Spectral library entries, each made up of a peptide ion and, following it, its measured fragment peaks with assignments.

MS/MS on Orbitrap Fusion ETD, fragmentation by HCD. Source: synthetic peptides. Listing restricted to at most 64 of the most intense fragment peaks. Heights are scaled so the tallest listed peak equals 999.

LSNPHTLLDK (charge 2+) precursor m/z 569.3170
120.081 106
129.102 281 y1-H2O
130.086 184 y1-NH3
136.076 61
141.102 90
147.113 370 y1
147.408 65
157.097 138
157.133 412
159.113 230
169.097 61
173.128 149 a2
175.119 135
185.092 129
185.128 425
187.107 125
201.122 181 b2
217.133 62
227.101 110
244.166 129
254.149 161
258.145 53
262.138 199 y2
272.160 169
284.125 55
297.155 128 b3-H2O
339.116 128
343.198 178
363.710 241 y6++
375.226 103 y3
381.175 243
412.237 441 y7++
415.218 224
460.253 106 y8-H2O++
469.258 269 y8++
472.241 132
488.311 65 y4
509.258 107
512.776 399 y9++
518.264 100
525.255 64
525.761 117
537.248 139
560.312 192 precursor-H2O++
560.800 133 precursor-NH3++
589.358 227 y5
660.285 53
677.363 149 internal-PHTLLD
695.275 201
726.410 229 y6
745.392 52 b7-H2O
766.312 514
823.467 999 y7
865.396 166
881.422 144
893.446 129
937.510 151 y8
952.433 742
991.520 127 b9
1023.471 178
1024.518 189
1035.501 111
1039.500 104
1040.510 116
Estimated probability: 99%

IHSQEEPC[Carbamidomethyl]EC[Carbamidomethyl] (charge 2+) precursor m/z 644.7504
102.054 89 immonium E
110.071 172 immonium H
115.086 61
129.102 58
133.042 129 immonium C(cam)
147.112 28
162.021 97
167.081 31
178.221 40
179.048 633 y1
181.061 33
189.086 28
199.071 31
207.087 61 internal-HS-H2O
225.098 153 internal-HS
230.095 93 internal-PC[Carbamidomethyl]-CO
234.122 54
246.098 30
251.150 203 b2
258.090 240 internal-PC[Carbamidomethyl]
290.080 509 y2-H2O
296.124 35
308.090 167 y2
308.133 54
338.180 71 b3
362.666 28 b6++
387.133 269 internal-EPC[Carbamidomethyl]
450.108 72 y3-H2O
466.237 61 b4
468.122 125 y3
474.182 72 internal-SQEE
479.193 29
519.233 35
547.159 105 y4-H2O
565.173 744 y4
567.284 28 a5
595.284 223 b5
598.280 99
607.287 289
611.241 101
615.793 66
616.295 649
617.263 89
627.291 32
635.311 84
635.821 29
636.295 83
696.329 124 a6
706.309 139 b6-H2O
724.324 999 b6
737.386 29
821.371 60 b7
868.341 29
890.401 85
905.439 83
906.445 139
953.416 52 a8
962.516 55
981.410 194 b8
1006.481 28
1007.491 58
1082.455 62 a9
1094.524 66
1110.459 217 b9
Estimated probability: 99%

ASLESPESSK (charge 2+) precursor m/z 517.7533
102.055 21 immonium E
113.071 30
129.102 65 y1-H2O
130.086 37 y1-NH3
131.081 128 a2
147.113 75 y1
155.081 21
159.076 180 b2
173.128 173 internal-SL-CO
199.107 110 internal-PE-CO
201.123 102 internal-SL
215.139 128 internal-LE-CO
227.102 117 internal-PE
234.144 47 y2
235.107 30
243.133 218 internal-LE
254.150 339 b3-H2O
263.103 25
272.161 44 b3
296.125 18 internal-ESP-H2O
308.651 23 y6-H2O++
312.155 21 internal-SLE-H2O
314.135 35 internal-ESP
321.176 116 y3
328.150 22
330.166 85 internal-SLE
331.234 18
373.210 40
383.193 21 b4-H2O
400.229 19
401.208 45
429.713 70 y8-H2O++
431.700 21
438.718 114 y8++
450.219 30 y4
473.227 26 y9-H2O++
478.224 20
482.237 25 y9++
487.224 24
497.283 20
499.741 24
508.240 63
508.746 87 precursor-H2O++
529.265 25 y5-H2O
547.272 437 y5
616.292 82 y6-H2O
634.303 999 y6
665.375 23
674.380 35
705.338 20
706.344 34
727.321 25
745.335 227 y7-H2O
763.346 930 y7
773.450 18
806.388 47
807.390 160
858.418 21 y8-H2O
876.430 395 y8
918.423 29
936.433 75
945.449 25 y9-H2O
963.463 85 y9
973.448 26
Estimated probability: 99%